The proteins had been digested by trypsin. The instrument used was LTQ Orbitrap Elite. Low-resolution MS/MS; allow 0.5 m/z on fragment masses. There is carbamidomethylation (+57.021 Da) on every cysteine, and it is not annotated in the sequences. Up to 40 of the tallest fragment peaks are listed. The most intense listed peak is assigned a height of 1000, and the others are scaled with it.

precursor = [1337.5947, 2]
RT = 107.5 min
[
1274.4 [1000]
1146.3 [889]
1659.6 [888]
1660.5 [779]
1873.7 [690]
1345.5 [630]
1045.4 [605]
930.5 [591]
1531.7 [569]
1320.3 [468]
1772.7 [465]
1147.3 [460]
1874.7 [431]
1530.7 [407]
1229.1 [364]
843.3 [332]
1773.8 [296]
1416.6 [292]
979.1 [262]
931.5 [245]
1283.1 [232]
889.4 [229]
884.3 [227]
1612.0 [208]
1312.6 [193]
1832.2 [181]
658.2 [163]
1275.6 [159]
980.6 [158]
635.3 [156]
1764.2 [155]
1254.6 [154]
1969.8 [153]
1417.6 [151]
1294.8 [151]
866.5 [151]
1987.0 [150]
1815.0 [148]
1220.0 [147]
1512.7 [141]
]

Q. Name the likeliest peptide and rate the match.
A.
* LSEGDVSLTIENAAQTDSGQYCCR [99%]

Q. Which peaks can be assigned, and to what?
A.
y4 658.2
y6 843.3
y7 930.5
y7+i 931.5
y8 1045.4
y9 1146.3
y9+i 1147.3
y10 1274.4
b13-NH3 1312.6
y11 1345.5
y12 1416.6
y12+i 1417.6
y13-H2O 1512.7
y13 1530.7
y14 1659.6
y14+i 1660.5
y15 1772.7
y15+i 1773.8
y16 1873.7
y16+i 1874.7
y17-NH3 1969.8
y17 1987.0

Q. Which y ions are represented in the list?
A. y4, y6, y7, y8, y9, y10, y11, y12, y13, y14, y15, y16 and y17.

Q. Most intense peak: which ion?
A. m/z 1274.4 is assigned as y10, that is, the last 10 residues (QTDSGQYCCR), charge 1+.

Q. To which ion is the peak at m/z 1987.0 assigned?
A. The m/z 1987.0 peak is y17, meaning the last 17 residues (LTIENAAQTDSGQYCCR), charge 1+.

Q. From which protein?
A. Hepatitis A virus cellular receptor 1 (HAVCR1, A0A8P0NP67), residues 85 to 108.